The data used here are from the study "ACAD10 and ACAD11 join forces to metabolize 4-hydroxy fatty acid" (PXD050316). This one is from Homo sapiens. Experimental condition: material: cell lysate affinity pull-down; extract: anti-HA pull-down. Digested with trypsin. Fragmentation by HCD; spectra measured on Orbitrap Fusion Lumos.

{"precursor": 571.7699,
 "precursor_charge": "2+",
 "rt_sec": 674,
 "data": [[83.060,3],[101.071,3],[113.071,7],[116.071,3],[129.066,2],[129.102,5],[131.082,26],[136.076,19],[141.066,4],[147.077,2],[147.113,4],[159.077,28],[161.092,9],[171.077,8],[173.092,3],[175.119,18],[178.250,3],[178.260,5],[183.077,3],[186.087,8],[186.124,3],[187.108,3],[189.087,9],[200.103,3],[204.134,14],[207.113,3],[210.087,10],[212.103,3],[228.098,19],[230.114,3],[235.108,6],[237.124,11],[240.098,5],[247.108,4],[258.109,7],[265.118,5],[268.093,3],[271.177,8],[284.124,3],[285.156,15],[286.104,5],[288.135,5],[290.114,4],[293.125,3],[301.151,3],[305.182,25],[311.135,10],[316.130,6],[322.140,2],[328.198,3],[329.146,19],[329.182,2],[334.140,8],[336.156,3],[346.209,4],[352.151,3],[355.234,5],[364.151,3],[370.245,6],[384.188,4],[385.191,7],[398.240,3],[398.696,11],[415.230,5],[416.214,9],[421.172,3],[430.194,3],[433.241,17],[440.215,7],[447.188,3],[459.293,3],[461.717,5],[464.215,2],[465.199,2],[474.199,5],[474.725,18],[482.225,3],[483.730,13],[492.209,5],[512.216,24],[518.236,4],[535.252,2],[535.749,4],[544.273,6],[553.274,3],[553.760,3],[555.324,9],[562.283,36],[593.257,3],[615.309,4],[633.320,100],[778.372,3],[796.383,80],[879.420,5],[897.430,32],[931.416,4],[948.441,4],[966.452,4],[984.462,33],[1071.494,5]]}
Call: ASSTYAEQTGK (0.99)
Mods: none | Molecular formula: C47H75N13O20 | Share of listed intensity explained: 70% | Backbone bonds with an ion: 10 of 10 | Observed mass: 1141.525 Da | Peptide ends: one end was not made by the enzyme
Ions assigned:
147.113 y1
204.134 y2
305.182 y3
433.241 y4
562.283 y5
633.320 y6
796.383 y7
398.696 y7(2+)
897.430 y8
984.462 y9
1071.494 y10
159.077 b2
129.102 y1-H2O
186.124 y2-H2O
187.108 y2-NH3
415.230 y4-H2O
416.214 y4-NH3
544.273 y5-H2O
615.309 y6-H2O
778.372 y7-H2O
879.420 y8-H2O
440.215 y8-H2O(2+)
966.452 y9-H2O
483.730 y9-H2O(2+)
141.066 b2-H2O
228.098 b3-H2O
329.146 b4-H2O
492.209 b5-H2O
131.082 a2
161.092 internal-ST-CO
171.077 internal-ST-H2O
189.087 internal-ST
207.113 internal-YA-CO
212.103 internal-QT-H2O
230.114 internal-QT
235.108 internal-YA
237.124 internal-TY-CO
240.098 internal-EQ-H2O
247.108 internal-TY-H2O
258.109 internal-EQ
265.118 internal-TY
334.140 internal-STY-H2O
336.156 internal-TYA
352.151 internal-STY
364.151 internal-YAE
430.194 internal-AEQT
465.199 internal-TYAE
101.071 immonium Q
136.076 immonium Y